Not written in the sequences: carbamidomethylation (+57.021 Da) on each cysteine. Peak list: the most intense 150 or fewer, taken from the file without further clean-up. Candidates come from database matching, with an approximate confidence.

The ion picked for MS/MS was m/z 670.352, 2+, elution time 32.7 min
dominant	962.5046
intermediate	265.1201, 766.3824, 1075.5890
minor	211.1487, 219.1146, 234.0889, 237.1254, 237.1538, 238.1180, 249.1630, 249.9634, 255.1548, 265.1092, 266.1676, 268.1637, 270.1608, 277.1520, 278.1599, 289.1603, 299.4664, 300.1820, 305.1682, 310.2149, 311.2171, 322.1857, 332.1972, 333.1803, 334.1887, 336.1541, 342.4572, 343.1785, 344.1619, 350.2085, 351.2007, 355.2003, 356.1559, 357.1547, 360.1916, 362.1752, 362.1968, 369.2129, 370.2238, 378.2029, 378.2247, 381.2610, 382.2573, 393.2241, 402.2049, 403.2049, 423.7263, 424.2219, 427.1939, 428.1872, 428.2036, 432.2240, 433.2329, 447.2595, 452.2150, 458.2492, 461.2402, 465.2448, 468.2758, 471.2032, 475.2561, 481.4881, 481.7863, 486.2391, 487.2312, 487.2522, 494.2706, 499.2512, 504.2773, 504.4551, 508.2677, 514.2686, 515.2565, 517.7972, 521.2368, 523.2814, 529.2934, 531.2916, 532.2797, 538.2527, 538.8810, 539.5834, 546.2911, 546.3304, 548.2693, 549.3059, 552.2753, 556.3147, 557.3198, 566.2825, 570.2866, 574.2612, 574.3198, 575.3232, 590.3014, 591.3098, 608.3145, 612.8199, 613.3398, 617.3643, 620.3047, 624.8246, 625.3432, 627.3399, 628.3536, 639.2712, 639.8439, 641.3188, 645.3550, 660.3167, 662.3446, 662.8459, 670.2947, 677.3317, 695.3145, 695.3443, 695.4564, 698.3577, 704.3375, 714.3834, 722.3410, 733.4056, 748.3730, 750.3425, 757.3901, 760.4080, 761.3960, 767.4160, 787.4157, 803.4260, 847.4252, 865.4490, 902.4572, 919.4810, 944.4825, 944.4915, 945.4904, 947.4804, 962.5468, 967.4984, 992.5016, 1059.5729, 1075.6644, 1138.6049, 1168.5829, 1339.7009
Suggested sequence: TYLPVASNTAFR 0.99
Formula: C61H94N16O18 | Monoisotopic mass: 1338.6932 Da | Explained intensity: 92% | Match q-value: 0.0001 | Protein: OAR protein (CCNA_00974, A0A0H3C6X0) | Location: 619-630 | Organism: Caulobacter vibrioides | Stretches of unproven order: T1-Y2, F11-R12
Peak assignments: int. AF (219.1146), a2 (237.1254), b2 (265.1201), int. PVA (268.1637), int. YL (277.1520), y2 (322.1857), a3 (350.2085), b3-H2O (360.1916), b3 (378.2029), y3 (393.2241), y8-H2O^2 (424.2219), y8^2 (433.2329), a4 (447.2595), b4 (475.2561), y4 (494.2706), y10-H2O^2 (529.2934), a5 (546.3304), b5-H2O (556.3147), int. PVASNT (570.2866), b5 (574.3198), y5-H2O (590.3014), y5 (608.3145), a6 (617.3643), b6 (645.3550), y6-H2O (677.3317), y6 (695.3443), b7-H2O (714.3834), y7-H2O (748.3730), y7 (766.3824), y8 (865.4490), a9 (919.4810), y9-H2O (944.4915), y9-H2O isotope (945.4904), b9 (947.4804), y9 (962.5046), y10 (1075.5890), p (1339.7009)

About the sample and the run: Sample origin: Caulobacter vibrioides NA1000. Conditions of this sample: strain: NA1000; medium: PYE. Protease for the digest: trypsin. Spectra from timsTOF Pro.